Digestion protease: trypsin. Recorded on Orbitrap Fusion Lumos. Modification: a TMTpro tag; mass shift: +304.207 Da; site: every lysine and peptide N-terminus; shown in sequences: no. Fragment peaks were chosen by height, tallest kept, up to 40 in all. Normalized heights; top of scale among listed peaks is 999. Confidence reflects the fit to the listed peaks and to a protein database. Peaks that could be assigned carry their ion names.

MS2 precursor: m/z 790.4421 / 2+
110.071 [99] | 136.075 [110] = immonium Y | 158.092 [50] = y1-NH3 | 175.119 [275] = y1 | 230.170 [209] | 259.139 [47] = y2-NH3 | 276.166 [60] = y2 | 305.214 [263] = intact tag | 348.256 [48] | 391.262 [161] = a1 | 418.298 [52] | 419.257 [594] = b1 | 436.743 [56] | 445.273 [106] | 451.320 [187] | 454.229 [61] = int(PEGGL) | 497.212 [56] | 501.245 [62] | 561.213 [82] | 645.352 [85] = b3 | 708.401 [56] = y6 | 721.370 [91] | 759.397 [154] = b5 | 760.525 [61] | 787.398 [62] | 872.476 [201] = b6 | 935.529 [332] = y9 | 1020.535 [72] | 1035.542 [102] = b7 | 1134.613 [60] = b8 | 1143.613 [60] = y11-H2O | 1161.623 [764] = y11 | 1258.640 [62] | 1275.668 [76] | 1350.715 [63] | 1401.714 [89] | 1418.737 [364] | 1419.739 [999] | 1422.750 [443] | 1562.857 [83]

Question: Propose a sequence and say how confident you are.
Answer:
- NPEGGLYVAVTR (99%)

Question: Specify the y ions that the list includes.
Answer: y1, y2, y6, y9 and y11.

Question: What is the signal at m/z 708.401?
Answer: The peak at m/z 708.401 is y6: the last 6 residues (YVAVTR), charge 1+.